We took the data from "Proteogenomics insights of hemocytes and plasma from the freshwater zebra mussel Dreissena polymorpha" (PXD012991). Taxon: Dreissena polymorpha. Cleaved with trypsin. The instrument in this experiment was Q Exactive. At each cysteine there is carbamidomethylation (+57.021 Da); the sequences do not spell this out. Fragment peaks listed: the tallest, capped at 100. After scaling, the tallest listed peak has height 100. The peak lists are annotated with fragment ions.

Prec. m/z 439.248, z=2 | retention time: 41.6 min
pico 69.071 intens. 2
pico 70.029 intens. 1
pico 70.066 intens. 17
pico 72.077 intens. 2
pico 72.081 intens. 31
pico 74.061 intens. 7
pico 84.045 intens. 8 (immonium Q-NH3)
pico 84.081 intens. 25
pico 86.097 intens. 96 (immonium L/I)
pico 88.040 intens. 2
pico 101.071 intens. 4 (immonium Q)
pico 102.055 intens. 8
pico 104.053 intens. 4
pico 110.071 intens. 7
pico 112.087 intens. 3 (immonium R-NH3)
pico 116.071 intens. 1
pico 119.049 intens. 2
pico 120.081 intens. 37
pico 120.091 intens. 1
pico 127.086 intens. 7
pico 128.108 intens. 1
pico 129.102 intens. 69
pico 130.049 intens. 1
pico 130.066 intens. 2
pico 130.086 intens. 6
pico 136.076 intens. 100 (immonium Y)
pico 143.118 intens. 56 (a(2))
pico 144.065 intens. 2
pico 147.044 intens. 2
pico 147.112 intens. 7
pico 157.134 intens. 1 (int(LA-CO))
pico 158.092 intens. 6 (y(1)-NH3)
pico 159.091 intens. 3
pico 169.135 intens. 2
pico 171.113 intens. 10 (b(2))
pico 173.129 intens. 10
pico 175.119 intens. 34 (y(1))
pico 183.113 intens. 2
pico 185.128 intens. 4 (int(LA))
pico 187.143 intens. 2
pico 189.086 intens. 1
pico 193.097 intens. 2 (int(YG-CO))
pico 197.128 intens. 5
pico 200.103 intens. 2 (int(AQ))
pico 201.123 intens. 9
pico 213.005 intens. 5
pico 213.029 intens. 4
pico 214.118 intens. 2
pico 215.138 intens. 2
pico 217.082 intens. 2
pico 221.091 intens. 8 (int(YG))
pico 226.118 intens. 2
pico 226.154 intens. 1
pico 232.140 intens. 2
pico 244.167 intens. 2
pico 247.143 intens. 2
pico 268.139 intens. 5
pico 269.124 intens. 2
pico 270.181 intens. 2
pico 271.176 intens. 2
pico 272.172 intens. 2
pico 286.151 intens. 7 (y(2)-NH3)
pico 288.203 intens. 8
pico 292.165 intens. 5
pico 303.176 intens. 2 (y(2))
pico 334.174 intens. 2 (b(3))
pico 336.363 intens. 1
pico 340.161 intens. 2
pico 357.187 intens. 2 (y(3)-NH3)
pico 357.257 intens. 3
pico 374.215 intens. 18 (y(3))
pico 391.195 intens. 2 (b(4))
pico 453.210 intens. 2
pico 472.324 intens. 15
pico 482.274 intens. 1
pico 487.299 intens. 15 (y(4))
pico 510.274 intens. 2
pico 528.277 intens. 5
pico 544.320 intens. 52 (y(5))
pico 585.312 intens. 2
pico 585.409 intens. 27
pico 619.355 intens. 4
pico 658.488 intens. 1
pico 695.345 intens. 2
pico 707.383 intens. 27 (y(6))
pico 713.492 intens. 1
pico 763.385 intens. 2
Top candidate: GLYGLAQR
P(correct): 0.99
Modifications: none
Calculated mass: 876.4818 Da
Explained intensity: 54%
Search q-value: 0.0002
Observed mass: 876.481 Da